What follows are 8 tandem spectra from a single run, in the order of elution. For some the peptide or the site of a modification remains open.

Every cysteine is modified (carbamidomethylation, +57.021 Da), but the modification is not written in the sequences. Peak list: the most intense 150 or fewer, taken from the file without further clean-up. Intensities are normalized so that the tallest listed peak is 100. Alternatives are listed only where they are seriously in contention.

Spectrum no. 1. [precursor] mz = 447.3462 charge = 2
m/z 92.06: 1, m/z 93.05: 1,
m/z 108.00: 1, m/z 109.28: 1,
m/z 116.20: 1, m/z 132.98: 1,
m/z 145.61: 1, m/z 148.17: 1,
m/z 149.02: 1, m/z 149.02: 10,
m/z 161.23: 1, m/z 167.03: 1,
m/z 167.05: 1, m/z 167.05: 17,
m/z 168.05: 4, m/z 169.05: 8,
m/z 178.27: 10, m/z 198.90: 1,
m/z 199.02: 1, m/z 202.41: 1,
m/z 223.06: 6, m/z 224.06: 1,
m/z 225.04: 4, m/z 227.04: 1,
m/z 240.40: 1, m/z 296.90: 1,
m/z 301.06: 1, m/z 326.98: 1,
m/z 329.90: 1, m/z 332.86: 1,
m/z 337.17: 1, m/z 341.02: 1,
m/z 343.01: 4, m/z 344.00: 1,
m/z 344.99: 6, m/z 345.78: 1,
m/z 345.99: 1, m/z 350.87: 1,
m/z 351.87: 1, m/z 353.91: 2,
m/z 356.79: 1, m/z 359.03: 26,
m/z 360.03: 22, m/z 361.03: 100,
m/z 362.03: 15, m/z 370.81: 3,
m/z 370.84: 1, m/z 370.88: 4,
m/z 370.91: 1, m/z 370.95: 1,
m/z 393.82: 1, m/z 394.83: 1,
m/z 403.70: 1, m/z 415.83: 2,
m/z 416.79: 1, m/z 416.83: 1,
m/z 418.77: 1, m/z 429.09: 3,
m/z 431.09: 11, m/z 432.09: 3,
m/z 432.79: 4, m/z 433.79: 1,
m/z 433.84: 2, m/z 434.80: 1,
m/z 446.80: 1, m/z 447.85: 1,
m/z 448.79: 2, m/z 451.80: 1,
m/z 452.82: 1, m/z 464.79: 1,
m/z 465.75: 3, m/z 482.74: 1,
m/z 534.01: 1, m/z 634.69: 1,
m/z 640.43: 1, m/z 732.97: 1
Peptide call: no confident match

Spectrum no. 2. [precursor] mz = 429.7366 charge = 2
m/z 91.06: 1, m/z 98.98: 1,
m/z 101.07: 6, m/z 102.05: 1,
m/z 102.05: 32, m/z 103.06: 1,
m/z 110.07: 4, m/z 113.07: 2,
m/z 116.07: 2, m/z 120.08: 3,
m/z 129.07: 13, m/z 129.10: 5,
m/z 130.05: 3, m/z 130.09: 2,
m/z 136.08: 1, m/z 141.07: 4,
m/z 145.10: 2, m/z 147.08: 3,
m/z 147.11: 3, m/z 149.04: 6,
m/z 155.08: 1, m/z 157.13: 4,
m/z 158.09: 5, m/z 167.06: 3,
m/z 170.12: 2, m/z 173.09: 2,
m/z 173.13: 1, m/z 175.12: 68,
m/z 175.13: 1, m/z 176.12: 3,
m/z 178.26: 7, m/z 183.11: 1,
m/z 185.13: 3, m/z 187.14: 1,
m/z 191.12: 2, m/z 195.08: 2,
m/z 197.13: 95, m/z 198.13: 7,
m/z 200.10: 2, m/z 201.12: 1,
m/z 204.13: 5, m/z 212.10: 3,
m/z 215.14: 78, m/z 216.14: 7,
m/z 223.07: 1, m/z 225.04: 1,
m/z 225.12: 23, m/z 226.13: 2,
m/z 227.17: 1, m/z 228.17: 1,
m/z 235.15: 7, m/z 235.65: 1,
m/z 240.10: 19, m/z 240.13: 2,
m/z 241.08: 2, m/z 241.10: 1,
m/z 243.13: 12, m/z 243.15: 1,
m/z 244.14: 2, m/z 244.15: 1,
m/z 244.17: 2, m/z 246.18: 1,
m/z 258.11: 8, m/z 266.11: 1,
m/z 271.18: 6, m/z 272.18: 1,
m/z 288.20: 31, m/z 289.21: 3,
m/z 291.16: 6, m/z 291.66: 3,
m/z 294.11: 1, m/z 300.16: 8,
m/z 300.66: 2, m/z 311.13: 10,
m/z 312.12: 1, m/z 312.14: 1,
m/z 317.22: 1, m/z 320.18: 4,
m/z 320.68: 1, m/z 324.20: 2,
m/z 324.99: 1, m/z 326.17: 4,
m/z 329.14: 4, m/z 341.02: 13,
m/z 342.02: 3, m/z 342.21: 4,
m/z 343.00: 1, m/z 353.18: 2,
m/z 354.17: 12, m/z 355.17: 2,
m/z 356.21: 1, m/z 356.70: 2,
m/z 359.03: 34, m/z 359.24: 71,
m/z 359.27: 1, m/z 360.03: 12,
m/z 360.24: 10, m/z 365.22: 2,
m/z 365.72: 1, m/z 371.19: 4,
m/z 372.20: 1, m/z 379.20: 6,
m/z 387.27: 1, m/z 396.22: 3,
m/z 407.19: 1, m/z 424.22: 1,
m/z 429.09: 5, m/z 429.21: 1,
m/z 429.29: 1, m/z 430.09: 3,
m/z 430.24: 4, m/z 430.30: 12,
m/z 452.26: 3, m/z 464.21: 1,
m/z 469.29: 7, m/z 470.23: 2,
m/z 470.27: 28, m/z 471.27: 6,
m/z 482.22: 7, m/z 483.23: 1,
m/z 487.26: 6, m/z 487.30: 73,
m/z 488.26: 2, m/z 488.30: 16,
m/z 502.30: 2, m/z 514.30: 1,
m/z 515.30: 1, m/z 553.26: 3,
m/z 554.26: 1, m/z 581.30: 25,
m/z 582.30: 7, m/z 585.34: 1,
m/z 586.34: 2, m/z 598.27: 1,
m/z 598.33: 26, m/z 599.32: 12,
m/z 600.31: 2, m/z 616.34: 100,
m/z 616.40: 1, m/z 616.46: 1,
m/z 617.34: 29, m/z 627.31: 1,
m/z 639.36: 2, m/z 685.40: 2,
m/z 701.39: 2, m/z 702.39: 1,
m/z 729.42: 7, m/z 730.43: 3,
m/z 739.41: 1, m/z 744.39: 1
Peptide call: ELEQAIR [95%]
Bond coverage: 6 of 6
Stretches of unproven order: none
Ions assigned: 101.07 immonium Q, 102.05 a1, 103.06 a1 M+1, 157.13 internal AI-28, 158.09 y1-17, 175.12 y1, 176.12 y1 M+1, 185.13 internal AI, 200.10 internal QA, 215.14 a2, 216.14 a2 M+1, 225.12 b2-18, 226.13 b2-18 M+1, 240.10 internal EQ-18, 241.10 internal EQ-18 M+1, 243.13 b2, 244.14 b2 M+1, 244.15 y4(2+), 258.11 internal EQ, 271.18 y2-17, 272.18 y2-17 M+1, 288.20 y2, 289.21 y2 M+1, 300.16 y5-17(2+), 300.66 y5-17(2+) M+1, 311.13 internal EQA-18, 312.14 internal EQA-18 M+1, 329.14 internal EQA, 342.21 y3-17, 353.18 internal LEQ-18, 354.17 b3-18, 355.17 b3-18 M+1, 356.21 y6-18(2+), 356.70 y6-17(2+), 359.24 y3, 360.24 y3 M+1, 365.22 y6(2+), 365.72 y6(2+) M+1, 371.19 internal LEQ, 372.20 internal LEQ M+1, 469.29 y4-18, 470.27 y4-17, 471.27 y4-17 M+1, 482.22 b4-18, 483.23 b4-18 M+1, 487.30 y4, 488.30 y4 M+1, 553.26 b5-18, 554.26 b5-18 M+1, 598.33 y5-18, 616.34 y5, 617.34 y5 M+1, 729.42 y6, 730.43 y6 M+1

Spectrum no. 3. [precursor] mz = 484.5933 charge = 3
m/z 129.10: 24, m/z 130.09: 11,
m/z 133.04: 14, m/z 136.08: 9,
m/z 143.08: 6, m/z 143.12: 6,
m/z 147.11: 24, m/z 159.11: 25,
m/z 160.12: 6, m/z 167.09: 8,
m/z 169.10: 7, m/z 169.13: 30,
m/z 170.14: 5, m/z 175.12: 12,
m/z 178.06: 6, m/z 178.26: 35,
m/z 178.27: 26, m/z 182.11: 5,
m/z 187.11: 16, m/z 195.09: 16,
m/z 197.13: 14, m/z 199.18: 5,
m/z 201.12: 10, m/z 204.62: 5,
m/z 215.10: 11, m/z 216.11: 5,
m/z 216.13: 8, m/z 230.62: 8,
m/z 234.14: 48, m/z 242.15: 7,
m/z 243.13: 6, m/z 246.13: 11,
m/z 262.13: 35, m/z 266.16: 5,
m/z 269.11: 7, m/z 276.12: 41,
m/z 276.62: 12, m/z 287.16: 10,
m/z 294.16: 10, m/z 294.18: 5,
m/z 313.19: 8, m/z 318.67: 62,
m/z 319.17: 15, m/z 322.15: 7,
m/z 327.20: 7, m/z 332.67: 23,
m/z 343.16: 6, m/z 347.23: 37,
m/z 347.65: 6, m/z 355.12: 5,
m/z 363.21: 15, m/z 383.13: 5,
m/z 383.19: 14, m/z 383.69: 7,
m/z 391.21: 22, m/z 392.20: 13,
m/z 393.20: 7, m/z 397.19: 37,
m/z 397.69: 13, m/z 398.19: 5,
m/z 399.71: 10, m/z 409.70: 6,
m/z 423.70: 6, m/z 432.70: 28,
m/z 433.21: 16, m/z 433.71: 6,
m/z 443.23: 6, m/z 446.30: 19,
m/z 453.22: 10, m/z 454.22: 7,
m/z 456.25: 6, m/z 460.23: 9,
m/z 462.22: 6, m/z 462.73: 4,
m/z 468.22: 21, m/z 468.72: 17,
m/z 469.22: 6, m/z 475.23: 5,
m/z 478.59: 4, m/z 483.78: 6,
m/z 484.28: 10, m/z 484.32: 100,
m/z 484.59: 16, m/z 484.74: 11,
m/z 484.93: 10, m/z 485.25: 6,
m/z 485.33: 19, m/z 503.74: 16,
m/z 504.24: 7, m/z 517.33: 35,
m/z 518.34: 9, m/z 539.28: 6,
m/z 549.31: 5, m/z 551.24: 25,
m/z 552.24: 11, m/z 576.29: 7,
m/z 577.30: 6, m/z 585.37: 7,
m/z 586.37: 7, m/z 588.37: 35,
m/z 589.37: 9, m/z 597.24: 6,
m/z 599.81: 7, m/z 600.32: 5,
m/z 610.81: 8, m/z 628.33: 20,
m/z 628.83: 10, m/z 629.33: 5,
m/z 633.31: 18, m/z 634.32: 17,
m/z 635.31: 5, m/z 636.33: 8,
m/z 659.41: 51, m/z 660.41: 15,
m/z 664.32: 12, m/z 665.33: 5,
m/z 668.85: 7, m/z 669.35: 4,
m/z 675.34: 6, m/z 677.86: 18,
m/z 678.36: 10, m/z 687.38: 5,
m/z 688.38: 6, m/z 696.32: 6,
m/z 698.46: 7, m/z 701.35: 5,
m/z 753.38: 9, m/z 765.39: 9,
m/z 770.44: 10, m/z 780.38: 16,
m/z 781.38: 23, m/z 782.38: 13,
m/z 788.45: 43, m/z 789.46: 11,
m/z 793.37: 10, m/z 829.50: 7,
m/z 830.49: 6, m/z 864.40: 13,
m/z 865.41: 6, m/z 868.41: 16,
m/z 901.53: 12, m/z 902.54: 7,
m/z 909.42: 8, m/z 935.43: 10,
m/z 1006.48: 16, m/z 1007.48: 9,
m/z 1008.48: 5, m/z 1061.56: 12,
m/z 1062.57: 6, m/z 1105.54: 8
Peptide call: unassigned

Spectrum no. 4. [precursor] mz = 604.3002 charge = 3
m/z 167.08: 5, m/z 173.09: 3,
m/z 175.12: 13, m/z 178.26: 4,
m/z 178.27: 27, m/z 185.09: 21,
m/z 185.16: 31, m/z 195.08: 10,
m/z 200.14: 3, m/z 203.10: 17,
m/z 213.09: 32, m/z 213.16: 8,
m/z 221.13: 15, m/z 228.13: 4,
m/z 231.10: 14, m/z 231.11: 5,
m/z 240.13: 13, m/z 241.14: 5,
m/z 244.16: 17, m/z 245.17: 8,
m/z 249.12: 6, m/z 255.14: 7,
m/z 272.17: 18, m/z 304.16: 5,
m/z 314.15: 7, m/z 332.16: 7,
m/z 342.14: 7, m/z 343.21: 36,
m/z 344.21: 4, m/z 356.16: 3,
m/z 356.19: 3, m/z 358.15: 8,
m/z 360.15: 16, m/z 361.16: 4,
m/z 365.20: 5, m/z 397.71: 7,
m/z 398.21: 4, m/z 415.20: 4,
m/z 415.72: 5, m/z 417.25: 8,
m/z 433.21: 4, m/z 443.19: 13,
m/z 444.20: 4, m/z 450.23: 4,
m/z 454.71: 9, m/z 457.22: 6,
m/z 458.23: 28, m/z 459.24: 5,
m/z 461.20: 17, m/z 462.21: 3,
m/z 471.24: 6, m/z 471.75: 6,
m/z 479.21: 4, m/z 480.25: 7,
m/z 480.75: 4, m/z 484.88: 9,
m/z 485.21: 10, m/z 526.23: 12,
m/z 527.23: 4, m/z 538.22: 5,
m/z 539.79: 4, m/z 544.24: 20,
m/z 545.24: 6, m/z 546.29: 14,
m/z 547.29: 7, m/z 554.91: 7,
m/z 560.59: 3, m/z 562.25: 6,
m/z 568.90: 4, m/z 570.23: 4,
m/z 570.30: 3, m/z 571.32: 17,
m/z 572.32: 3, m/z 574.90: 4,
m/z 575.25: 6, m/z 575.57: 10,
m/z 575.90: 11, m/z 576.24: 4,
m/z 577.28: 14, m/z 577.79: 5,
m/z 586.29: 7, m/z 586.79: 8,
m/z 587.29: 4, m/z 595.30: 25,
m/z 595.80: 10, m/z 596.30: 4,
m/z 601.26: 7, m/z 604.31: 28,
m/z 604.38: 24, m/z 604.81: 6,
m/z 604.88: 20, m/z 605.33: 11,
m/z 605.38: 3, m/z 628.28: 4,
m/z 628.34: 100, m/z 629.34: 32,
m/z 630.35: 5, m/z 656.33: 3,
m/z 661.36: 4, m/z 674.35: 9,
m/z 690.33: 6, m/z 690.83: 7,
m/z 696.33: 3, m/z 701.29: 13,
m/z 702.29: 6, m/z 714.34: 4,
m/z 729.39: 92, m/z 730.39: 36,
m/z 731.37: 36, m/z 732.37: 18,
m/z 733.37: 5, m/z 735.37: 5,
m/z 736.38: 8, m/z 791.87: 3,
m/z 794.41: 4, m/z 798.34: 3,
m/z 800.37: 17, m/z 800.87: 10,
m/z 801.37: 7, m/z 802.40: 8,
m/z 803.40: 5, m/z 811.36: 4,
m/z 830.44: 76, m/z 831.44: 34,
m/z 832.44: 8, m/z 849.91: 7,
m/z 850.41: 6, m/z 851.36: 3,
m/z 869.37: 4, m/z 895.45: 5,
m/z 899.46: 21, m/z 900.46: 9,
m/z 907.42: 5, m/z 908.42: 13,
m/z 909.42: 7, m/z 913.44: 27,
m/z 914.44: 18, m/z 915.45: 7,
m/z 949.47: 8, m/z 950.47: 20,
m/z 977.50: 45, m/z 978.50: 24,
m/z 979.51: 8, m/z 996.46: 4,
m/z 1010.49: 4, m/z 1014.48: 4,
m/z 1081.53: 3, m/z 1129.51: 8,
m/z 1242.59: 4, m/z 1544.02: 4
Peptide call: unknown
Part of the spectrum fits: IVYGHLDDPAGQEIER (3+, m/z 604.63): 175.12 y1, 213.16 b2, 304.16 y2, 417.25 y3, 546.29 y4, 570.30 b5, 674.35 y5, 731.37 y6, 802.40 y7, 899.46 y8, 913.44 b8, 1010.49 b9, 1014.48 y9, 1081.53 b10, 1129.51 y10, 1242.59 y11

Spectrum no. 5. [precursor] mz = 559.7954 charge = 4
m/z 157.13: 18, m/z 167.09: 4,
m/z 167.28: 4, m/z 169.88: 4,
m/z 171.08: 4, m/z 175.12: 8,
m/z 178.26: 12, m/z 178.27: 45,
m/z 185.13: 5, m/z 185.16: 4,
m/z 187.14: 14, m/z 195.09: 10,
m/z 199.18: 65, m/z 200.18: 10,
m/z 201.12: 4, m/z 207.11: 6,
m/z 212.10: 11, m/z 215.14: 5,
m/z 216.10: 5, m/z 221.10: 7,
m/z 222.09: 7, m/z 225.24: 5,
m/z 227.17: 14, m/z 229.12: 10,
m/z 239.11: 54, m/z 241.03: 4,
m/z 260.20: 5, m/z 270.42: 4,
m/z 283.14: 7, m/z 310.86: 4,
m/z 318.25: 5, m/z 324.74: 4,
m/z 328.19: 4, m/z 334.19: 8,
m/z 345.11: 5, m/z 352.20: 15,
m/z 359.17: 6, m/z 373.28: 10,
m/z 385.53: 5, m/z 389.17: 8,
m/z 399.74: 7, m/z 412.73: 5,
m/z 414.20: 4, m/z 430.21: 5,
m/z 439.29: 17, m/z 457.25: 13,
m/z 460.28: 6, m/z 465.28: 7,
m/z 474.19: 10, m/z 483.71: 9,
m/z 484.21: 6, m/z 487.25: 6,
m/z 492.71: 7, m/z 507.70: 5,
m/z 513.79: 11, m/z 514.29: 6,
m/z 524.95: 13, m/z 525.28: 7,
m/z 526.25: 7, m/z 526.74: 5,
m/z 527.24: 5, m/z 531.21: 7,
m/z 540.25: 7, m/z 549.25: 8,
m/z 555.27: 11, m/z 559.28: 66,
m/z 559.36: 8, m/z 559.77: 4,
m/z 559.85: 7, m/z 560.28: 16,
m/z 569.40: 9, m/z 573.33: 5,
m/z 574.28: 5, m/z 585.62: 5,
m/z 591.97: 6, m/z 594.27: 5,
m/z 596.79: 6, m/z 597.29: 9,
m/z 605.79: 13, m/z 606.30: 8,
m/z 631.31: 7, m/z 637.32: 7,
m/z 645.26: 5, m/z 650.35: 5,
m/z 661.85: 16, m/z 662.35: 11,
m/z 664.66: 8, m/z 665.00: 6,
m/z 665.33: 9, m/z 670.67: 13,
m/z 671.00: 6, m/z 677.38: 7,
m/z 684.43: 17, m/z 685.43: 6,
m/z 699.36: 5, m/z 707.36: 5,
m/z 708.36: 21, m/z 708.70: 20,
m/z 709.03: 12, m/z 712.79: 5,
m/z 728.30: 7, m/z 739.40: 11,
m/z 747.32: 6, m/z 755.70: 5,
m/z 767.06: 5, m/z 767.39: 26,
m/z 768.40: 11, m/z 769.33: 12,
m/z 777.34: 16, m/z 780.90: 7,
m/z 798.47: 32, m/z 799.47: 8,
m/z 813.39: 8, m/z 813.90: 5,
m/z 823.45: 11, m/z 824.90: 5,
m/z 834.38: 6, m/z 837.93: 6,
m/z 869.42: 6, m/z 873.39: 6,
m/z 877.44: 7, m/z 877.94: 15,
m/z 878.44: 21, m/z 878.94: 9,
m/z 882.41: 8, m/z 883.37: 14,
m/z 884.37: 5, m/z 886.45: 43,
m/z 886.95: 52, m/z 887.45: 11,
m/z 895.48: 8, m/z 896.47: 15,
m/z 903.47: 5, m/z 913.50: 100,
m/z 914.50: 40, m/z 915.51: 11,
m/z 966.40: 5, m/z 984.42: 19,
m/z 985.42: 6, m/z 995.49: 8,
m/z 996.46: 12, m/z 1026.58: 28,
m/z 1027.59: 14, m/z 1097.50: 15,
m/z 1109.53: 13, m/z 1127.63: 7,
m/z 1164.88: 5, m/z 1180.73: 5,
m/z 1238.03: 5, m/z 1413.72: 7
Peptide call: no confident match

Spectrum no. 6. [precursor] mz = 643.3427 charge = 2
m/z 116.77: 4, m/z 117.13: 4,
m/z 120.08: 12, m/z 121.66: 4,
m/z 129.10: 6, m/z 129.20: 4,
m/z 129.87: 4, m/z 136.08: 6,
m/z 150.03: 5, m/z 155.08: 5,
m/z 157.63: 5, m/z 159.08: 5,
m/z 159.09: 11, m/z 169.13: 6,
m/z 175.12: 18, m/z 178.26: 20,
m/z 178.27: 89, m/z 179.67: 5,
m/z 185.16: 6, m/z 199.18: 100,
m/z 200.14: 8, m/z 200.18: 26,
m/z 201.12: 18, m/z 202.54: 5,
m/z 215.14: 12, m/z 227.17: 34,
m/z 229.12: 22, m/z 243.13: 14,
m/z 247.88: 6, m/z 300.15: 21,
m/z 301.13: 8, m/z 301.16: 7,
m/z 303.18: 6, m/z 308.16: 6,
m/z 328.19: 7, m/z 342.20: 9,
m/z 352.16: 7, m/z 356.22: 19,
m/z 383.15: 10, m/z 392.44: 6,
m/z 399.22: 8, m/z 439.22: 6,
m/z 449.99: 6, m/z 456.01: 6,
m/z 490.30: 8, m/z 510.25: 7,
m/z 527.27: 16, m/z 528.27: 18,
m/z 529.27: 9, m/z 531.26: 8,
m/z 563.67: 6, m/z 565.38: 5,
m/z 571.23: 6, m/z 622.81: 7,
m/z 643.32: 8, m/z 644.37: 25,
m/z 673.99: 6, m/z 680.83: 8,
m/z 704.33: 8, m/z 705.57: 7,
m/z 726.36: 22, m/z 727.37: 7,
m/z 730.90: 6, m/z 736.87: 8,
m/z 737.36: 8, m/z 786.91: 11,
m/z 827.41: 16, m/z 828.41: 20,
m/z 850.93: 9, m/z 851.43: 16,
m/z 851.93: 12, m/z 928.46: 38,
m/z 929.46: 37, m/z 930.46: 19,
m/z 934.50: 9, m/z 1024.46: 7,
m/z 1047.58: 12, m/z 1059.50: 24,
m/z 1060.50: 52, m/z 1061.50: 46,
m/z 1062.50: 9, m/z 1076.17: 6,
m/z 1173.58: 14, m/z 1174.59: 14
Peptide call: unassigned
Part of the spectrum fits: IIEVIDAIMTTAQSHQR (3+, m/z 642.67): 175.12 y1, 227.17 b2, 303.18 y2, 356.22 b3, 527.27 y4, 726.36 y6, 827.41 y7, 928.46 y8, 1059.50 y9

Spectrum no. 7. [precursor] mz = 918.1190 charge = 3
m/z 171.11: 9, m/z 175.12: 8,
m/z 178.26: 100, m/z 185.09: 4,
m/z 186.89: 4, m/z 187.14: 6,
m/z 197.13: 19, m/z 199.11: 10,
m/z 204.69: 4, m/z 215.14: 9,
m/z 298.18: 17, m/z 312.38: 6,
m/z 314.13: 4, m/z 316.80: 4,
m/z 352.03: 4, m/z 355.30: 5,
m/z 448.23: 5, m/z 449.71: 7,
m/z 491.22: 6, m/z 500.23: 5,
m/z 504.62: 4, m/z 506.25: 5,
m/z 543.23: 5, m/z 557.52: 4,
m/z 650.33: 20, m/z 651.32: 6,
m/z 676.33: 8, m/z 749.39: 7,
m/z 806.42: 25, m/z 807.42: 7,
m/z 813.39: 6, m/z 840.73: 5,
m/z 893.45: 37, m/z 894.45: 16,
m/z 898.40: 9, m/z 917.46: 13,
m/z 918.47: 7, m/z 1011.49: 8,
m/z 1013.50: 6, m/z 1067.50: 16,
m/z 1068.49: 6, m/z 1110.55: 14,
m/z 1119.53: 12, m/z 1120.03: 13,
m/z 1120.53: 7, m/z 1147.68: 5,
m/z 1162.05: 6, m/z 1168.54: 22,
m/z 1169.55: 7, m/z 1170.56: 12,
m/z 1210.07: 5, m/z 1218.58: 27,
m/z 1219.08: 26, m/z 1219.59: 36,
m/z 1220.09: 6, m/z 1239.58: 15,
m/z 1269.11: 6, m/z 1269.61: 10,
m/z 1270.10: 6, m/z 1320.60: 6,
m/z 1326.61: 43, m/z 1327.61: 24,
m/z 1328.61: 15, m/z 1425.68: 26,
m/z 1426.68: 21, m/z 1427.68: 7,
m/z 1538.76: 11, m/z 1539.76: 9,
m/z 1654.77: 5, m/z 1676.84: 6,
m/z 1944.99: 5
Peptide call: LCRPDLGQANNSEGIDHDYLPLVR [75%]
Ions assigned: 175.12 y1, 506.25 b9(2+), 813.39 b15(2+), 1011.49 b9, 1110.55 y9-17, 1162.05 y21(2+), 1239.58 b11, 1326.61 b12, 1327.61 b12 M+1, 1328.61 b12 M+2

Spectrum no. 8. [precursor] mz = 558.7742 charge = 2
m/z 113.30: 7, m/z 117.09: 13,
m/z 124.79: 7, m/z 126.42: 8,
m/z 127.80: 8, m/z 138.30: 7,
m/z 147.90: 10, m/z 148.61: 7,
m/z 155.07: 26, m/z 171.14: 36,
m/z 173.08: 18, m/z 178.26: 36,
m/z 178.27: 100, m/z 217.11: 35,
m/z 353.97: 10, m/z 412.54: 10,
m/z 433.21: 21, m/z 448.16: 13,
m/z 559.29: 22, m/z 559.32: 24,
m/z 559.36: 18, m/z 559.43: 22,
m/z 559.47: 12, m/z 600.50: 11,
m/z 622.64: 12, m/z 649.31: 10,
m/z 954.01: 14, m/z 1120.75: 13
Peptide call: no peptide assigned

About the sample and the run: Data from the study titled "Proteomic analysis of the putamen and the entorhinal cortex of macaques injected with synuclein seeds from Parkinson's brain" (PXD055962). Proteolysis was carried out with trypsin. For these measurements the instrument was Orbitrap Fusion Lumos and fragmentation was done by HCD.